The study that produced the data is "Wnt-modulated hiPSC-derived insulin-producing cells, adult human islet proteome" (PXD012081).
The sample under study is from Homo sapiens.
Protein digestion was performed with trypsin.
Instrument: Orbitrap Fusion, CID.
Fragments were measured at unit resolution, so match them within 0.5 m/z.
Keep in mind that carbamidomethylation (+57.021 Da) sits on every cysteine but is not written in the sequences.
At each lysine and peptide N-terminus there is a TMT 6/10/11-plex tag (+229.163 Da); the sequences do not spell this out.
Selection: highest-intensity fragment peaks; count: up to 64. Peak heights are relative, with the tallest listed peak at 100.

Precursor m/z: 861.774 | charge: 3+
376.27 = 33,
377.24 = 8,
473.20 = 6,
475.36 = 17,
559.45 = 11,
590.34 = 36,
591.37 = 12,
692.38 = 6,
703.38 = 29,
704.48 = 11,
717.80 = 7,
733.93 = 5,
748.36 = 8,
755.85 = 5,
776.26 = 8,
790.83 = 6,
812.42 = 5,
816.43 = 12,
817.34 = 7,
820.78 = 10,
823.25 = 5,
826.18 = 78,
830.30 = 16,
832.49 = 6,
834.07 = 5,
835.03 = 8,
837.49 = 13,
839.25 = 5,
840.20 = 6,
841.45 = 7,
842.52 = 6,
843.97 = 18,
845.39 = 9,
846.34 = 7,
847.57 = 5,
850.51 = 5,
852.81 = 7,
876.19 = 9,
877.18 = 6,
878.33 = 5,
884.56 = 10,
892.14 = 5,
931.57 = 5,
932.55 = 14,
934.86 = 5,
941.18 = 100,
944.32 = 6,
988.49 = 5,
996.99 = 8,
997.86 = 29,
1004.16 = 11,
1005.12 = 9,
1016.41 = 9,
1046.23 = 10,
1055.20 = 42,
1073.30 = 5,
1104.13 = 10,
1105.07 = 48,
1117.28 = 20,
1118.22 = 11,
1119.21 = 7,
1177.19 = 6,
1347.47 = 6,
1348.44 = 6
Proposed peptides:
  DQM(ox)QQQLN(deam)DYEQLLDVK | 0.90
Modifications: oxidation on M3 and deamidation on N8
Chemical formula: C105[13C]8H181N25[15N]2O39S
Calculated mass: 2582.2940 Da
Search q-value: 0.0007
Peaks accounted for:
y1: 376.27
y2: 475.36
y3: 590.34
y4: 703.38
y5: 816.43
y10++: 733.93
b2: 473.20
b4: 748.36
b5: 876.19
b6: 1004.16
b7: 1117.28
b7++: 559.45
b9: 1347.47
b10++: 755.85
b11++: 820.78
b12++: 884.56
b13++: 941.18
b14++: 997.86
b15++: 1055.20
y12-H2O++: 845.39
b14-H2O++: 988.49
y1 isotope: 377.24
y3 isotope: 591.37
y4 isotope: 704.48
y5 isotope: 817.34
b5 isotope: 877.18
b7 isotope: 1118.22
b9 isotope: 1348.44